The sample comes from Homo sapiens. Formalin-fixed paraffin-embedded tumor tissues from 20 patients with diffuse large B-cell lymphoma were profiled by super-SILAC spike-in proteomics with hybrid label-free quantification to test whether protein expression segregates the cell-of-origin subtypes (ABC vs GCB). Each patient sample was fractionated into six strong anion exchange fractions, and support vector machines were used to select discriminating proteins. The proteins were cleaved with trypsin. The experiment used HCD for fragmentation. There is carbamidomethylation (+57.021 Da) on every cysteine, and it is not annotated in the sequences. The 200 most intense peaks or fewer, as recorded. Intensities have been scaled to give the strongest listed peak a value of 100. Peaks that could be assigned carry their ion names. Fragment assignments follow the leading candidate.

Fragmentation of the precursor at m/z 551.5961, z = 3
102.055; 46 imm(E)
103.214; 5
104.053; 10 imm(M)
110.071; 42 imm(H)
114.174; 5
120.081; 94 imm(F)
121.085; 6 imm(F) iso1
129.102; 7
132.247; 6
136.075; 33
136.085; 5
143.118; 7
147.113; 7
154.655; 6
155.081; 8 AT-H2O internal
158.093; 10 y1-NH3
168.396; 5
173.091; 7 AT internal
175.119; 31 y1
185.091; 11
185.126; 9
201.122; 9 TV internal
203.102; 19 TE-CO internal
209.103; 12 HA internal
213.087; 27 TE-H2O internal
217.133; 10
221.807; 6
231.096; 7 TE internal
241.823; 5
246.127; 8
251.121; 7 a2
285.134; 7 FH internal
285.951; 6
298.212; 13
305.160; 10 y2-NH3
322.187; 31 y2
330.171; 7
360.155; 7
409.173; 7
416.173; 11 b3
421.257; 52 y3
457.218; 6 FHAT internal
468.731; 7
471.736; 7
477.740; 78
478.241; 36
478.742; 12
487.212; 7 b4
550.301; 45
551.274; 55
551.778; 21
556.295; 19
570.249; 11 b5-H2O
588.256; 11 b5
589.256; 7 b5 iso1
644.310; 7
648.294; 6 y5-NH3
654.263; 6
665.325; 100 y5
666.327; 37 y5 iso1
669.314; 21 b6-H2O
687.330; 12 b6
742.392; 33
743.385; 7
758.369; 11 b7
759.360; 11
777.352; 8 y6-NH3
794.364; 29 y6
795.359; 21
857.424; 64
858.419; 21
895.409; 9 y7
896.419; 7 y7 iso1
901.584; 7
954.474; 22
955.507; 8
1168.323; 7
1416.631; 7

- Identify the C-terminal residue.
  R (arginine).

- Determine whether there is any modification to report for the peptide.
  Yes, this peptide carries deamidation on N10.

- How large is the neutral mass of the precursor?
  Neutral mass: 1651.766 Da; formula: (m/z − 1.00728) × 3.

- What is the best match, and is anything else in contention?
  MFHATVATEN(+0.98)EVFR
How sure: confident

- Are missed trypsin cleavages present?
  Missed cleavages: none.

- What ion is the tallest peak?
  Assignment for m/z 665.325: y5, i.e. the last 5 residues (NEVFR), charge 1+.

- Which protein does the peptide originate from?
  Gamma-interferon-inducible protein 16 (IFI16, Q16666), residues 599 to 612.